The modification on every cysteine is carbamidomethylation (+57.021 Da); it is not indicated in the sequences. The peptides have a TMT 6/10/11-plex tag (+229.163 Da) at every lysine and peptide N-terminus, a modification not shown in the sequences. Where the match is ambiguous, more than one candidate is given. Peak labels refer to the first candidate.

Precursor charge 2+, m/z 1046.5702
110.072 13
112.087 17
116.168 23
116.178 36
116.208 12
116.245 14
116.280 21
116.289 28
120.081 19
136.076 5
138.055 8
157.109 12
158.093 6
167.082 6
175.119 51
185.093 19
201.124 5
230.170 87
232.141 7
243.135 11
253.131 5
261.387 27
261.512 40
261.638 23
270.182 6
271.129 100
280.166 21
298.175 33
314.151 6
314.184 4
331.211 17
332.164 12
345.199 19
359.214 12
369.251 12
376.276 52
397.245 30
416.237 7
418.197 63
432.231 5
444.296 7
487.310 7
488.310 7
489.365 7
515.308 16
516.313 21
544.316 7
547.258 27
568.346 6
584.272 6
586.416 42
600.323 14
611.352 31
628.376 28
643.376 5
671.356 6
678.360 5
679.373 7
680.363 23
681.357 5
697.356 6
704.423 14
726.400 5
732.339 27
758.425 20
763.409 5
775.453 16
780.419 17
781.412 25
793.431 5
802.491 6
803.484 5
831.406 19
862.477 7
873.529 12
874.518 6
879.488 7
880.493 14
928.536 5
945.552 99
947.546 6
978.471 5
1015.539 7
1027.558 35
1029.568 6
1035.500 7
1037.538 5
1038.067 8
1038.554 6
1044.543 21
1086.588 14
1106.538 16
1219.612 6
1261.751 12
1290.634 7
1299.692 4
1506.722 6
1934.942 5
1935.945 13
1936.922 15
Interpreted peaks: 230.170 [cleaved tag] | 376.276 [y1] | 586.416 [y3] | 547.258 [b3] | 732.339 [b5] | 345.199 [b1] | 831.406 [b6] | 120.081 [F immonium] | 1106.538 [b9] | 873.529 [y6] | 1261.751 [y10] | 1038.067 [parent-NH3++] | 1035.500 [b8] | 489.365 [y2] | 1219.612 [b10] | 802.491 [y5] | 1506.722 [b13] | 978.471 [b7] | 432.231 [b2]
Suggested sequence: DSDGQVFGALASEPLK
Assignment confidence: very high
Competing matches: -
PTMs: only the fixed ones; Molecular formula: C87[13C]8H152N20[15N]2O30; Precursor error: +0.2 ppm; Matched intensity: 22%; Backbone bonds with an ion: 13 of 15; Measured neutral mass: 2091.126 Da

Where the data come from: Sample origin: Homo sapiens. Sample details: run type: fraction series; material: synovial tissue; mixed groups: rheumatoid arthritis pools and osteoarthritis pools; extract: high pH reversed-phase peptide fraction. Enzymatic digestion was performed using trypsin. Data were collected with HCD fragmentation on Q Exactive.